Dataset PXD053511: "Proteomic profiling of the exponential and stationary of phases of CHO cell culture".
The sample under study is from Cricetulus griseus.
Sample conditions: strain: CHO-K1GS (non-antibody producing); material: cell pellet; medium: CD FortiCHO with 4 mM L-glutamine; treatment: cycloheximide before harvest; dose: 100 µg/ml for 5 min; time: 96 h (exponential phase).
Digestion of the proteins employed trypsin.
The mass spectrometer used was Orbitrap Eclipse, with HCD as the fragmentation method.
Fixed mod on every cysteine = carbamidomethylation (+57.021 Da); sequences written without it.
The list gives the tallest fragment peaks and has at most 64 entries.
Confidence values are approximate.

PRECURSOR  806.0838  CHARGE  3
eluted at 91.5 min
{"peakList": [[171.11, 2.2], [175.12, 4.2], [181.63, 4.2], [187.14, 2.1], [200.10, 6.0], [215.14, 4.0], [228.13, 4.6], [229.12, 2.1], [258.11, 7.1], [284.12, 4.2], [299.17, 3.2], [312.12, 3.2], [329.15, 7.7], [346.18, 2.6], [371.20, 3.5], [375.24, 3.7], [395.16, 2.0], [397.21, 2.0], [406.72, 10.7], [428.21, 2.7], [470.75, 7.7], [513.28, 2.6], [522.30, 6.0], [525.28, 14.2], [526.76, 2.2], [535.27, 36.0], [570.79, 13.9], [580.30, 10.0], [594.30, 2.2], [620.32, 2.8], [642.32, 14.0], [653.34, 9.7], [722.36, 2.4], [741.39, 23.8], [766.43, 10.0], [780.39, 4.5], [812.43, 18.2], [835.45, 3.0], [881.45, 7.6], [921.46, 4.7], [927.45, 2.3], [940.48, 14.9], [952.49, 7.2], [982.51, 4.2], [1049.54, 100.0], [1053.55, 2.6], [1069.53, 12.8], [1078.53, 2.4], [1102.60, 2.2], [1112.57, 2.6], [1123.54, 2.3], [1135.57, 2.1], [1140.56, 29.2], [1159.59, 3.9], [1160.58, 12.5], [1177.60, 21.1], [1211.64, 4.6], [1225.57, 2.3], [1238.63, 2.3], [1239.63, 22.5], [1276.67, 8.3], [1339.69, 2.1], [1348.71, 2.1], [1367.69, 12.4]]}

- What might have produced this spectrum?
  RDQLEVAQEAVQPADIMFSLR (high, 99%)

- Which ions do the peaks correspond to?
  171.11 = internal VA | 175.12 = y1 | 200.10 = internal AQ | 228.13 = internal VQ | 258.11 = internal QE | 284.12 = internal PAD | 299.17 = internal VAQ | 329.15 = internal AQE | 371.20 = b6^2 | 375.24 = y3 | 397.21 = internal PADI | 406.72 = b7^2 | 428.21 = internal EVAQ | 470.75 = b8^2 | 513.28 = b4 | 522.30 = y4 | 525.28 = y9^2 | 526.76 = b9-NH3^2 | 535.27 = b9^2 | 570.79 = b10^2 | 580.30 = y10-H2O^2 | 620.32 = b11^2 | 642.32 = b5 | 653.34 = y5 | 741.39 = b6 | 766.43 = y6 | 812.43 = b7 | 881.45 = y7 | 940.48 = b8 | 952.49 = y8 | 1049.54 = y9 | 1069.53 = b9 | 1112.57 = a10 | 1123.54 = b10-NH3 | 1140.56 = b10 | 1159.59 = y10-H2O | 1160.58 = y10-NH3 | 1177.60 = y10 | 1211.64 = a11 | 1239.63 = b11 | 1276.67 = y11 | 1339.69 = a12 | 1367.69 = b12
Looks chimeric with: LDENSAFLQFNWK, 2+, precursor 806.40. Ions: 229.12 = b2 | 594.30 = y4 | 722.36 = y5 | 835.45 = y6 | 982.51 = y7 | 1053.55 = y8